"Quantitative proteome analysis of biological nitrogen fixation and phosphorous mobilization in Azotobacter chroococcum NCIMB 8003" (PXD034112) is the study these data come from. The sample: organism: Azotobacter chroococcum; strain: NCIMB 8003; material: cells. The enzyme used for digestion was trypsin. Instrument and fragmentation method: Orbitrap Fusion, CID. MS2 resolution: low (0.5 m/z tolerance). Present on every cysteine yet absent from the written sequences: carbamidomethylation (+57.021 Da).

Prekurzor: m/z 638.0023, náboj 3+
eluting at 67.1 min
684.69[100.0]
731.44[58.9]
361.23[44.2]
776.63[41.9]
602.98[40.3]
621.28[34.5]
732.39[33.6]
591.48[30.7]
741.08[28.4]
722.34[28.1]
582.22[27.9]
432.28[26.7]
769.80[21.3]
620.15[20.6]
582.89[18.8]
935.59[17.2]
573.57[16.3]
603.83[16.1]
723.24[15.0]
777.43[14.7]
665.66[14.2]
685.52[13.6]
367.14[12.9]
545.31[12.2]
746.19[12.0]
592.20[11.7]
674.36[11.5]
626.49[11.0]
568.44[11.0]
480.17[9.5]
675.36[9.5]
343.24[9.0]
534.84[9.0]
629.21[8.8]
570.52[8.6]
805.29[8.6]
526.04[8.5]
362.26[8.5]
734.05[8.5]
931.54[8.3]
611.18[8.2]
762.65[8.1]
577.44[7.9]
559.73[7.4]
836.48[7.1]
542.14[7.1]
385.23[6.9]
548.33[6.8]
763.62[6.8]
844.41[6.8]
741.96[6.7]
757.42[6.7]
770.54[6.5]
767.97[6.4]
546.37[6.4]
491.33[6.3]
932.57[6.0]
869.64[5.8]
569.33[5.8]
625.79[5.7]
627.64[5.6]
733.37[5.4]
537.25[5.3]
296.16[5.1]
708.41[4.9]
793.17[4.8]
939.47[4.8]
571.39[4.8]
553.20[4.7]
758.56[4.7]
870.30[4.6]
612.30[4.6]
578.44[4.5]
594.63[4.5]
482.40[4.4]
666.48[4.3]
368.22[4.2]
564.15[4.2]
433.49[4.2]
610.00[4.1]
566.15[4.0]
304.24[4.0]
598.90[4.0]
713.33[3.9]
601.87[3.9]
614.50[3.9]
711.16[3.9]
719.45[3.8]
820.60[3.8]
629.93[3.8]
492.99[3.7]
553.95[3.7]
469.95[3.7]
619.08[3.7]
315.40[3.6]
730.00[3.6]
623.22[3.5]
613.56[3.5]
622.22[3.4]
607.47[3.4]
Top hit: KMLFGM(+15.99)GSLSLGELAGER
ID confidence: 0.75
Also possible: KM(+15.99)LFGMGSLSLGELAGER 0.25
Too few site-determining ions to place the modification firmly.
Measured neutral mass: 1910.985 Da
Fragment ions under the best match: y2 at 304.24, y3 at 361.23, y4 at 432.28, y5 at 545.31, y6 at 674.36, y7 at 731.44, y8 at 844.41, y9 at 931.54, b5 at 577.44, b10^2+ at 534.84, b11^2+ at 591.48, b12^2+ at 620.15, b13^2+ at 684.69, b14^2+ at 741.08, b15^2+ at 776.63, b16^2+ at 805.29, y3-H2O at 343.24, b10-H2O^2+ at 526.04, y3 M+1 at 362.26, y7 M+1 at 732.39, y9 M+1 at 932.57